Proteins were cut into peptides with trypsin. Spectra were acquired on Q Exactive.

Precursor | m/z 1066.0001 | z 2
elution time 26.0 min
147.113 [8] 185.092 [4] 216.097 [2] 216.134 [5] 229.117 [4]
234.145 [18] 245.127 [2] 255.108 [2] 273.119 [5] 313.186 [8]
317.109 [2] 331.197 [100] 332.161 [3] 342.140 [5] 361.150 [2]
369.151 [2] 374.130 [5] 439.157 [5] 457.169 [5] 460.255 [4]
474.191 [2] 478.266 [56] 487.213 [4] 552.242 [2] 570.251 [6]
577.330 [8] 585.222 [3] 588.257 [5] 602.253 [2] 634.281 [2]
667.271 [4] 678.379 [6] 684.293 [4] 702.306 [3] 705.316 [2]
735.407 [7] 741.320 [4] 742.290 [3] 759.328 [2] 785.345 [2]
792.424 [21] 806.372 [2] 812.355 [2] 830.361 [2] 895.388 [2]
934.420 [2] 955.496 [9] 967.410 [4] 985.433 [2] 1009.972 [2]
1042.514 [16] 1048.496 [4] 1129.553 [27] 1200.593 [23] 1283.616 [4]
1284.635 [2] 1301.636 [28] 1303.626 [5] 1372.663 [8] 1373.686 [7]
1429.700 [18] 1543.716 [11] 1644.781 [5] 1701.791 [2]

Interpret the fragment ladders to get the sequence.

The precursor ion (m/z 1066.0001, charge 2+) has a neutral mass of 2129.986 Da.

y series, read from the C-terminus, starting from water plus a proton (19.018):
y1 147.113: +128.095 = K
y2 234.145: +87.032 = S
y3 331.197: +97.052 = P
y4 478.266: +147.069 = F
y5 577.330: +99.064 = V
y6 678.379: +101.049 = T
y7 735.407: +57.028 = G
y8 792.424: +57.017 = G
y9 955.496: +163.072 = Y
y10 1042.514: +87.018 = S
y11 1129.553: +87.039 = S
y12 1200.593: +71.040 = A
y13 1301.636: +101.043 = T
y14 1372.663: +71.027 = A
y15 1429.700: +57.037 = G
y17 1644.781: +215.081 = a gap that may be N + T, or Q + S (this step gives no order)
y18 1701.791: +57.010 = G
From the end of the y ladder to the whole peptide (MH+): 429.20 = residues not identified by this step

b series (read from the N-terminus; start 1.007, a proton):
b2 229.117: +228.110 = a gap that may be D + L/I, or E + V, or M + P (this step gives no order)
b ion 487.213: +258.096 = a mass that would fit E + E
b ion 588.257: +101.044 = T
b ion 702.306: +114.049 = N
b ion 759.328: +57.022 = G
b ion 830.361: +71.033 = A

The complement of y 1701.791 lies 201.09 from b 229.117: a gap that may be N + S (this step gives no order)

Together the steps give <228.110><201.09>GTNGATASSYGGTVFPSK, with each open stretch written as its mass.

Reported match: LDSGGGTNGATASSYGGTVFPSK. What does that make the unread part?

228.110 Da is LD, whose residues add up to 228.111.
201.09 Da is SGG, whose residues add up to 201.075.
Calculated mass 2129.987 Da; observed 2129.986 Da.

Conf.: confident
Matched peaks:
y1 147.113
y2 234.145
y3 331.197
y4 478.266
y5 577.330
y6 678.379
y7 735.407
y8 792.424
y9 955.496
y10 1042.514
y11 1129.553
y12 1200.593
y13 1301.636
y14 1372.663
y15 1429.700
y16 1543.716
y17 1644.781
y18 1701.791
b2 229.117
b6 487.213
b7 588.257
b8 702.306
b9 759.328
b10 830.361
y2-H2O 216.134
y3-H2O 313.186
y4-H2O 460.255
y13-H2O 1283.616
b7-H2O 570.251
b8-H2O 684.293
b9-H2O 741.320
b9-NH3 742.290
b10-H2O 812.355
b12-NH3 985.433
int. PS 185.092
int. TN 216.097
int. FP 245.127
int. GTN-H2O 255.108
int. GTN 273.119
int. DSGG 317.109
int. FPS 332.161